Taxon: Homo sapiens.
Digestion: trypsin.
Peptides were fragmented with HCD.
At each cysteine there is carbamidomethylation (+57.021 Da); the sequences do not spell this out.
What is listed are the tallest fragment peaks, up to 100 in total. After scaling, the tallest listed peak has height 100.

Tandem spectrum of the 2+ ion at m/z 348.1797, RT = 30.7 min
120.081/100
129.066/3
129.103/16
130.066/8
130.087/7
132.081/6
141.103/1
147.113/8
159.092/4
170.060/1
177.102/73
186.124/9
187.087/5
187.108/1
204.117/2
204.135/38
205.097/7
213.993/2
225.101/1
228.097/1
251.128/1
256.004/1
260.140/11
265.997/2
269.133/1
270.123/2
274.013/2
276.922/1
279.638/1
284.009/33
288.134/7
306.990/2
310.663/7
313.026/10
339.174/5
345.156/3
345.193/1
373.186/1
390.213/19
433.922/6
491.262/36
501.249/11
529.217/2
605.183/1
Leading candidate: GFTWGK
Assignment confidence: 95%
Modified residues: none
Molecular formula: C34H46N8O8
Precursor mass error: +1.4 ppm
Intensity explained: 75%
Bonds covered: 4 of 5
Residues whose order the peaks leave open: G1-F2
Ions assigned: 120.081 [immonium F] | 129.103 [y1-H2O] | 130.087 [y1-NH3] | 147.113 [y1] | 159.092 [immonium W] | 177.102 [a2] | 186.124 [y2-H2O] | 187.087 [b2-H2O] | 187.108 [y2-NH3] | 204.135 [y2] | 205.097 [b2] | 288.134 [b3-H2O] | 310.663 [y5-H2O^2+] | 339.174 [precursor-H2O^2+] | 345.156 [TWG internal] | 373.186 [y3-NH3] | 390.213 [y3] | 491.262 [y4]